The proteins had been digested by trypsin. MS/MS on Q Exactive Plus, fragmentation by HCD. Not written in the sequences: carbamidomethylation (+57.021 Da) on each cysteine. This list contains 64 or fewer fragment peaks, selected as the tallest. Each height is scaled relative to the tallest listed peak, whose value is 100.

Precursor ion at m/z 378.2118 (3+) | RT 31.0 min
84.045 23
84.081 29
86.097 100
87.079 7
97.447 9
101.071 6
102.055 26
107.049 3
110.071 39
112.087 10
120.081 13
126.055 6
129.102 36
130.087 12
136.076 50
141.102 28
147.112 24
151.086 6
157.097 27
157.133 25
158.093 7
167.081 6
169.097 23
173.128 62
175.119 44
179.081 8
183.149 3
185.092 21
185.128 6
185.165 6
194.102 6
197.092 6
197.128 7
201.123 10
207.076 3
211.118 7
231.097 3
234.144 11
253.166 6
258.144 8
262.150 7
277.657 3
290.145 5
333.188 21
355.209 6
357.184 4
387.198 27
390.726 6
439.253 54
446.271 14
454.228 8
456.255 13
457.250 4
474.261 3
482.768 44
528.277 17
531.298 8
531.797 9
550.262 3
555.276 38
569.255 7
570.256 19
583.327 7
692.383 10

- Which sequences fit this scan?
    APSPAPRPPSR (confidence 99%)

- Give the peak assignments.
  y1 175.119
y2 262.150
y4 456.255
y6++ 355.209
y7++ 390.726
y8++ 439.253
y9++ 482.768
y10++ 531.298
b2 169.097
y1-NH3 158.093
y6-NH3 692.383
b2-H2O 151.086
a2 141.102
immonium R-NH3 112.087
y10++ iso1 531.797

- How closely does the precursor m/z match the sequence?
  With a calculated m/z of 378.2122, the error comes to -1.2 ppm.

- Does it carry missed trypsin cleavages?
  No.

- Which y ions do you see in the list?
  y1, y2, y4, y6, y7, y8, y9 and y10.

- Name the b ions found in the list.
  b2.